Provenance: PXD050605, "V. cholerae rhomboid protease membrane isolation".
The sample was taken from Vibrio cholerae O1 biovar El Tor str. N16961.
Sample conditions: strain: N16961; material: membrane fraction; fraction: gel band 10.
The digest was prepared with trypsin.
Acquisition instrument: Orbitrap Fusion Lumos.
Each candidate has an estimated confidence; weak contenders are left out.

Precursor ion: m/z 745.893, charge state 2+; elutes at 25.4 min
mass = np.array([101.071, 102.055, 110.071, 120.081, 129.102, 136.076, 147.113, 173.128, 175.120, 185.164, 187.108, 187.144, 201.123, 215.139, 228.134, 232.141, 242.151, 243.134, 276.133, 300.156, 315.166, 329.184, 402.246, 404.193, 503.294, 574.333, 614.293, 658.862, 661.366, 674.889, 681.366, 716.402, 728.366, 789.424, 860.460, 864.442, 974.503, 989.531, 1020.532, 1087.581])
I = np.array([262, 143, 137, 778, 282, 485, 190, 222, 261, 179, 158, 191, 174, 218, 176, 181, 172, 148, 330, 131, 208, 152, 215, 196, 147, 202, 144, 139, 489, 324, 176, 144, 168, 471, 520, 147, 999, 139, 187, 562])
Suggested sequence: SIQAAGVAEADFLAK - 0.90
PTMs: none
Calculated mass: 1489.7777 Da
Intensity explained: 24%
Bond coverage: 5 of 14
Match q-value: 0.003
Source protein: Aldehyde-alcohol dehydrogenase (VC_2033, Q9KQG5)
Organism: Vibrio cholerae
Measured neutral mass: 1489.771 Da
Order taken from the database: S1-I2, G6-V7, A8-A14
Matched peaks:
imm. Q 101.071
imm. E 102.055
imm. F 120.081
y1-H2O 129.102
y1 147.113
a2 173.128
b2 201.123
b3 329.184
y8 864.442
y10 1020.532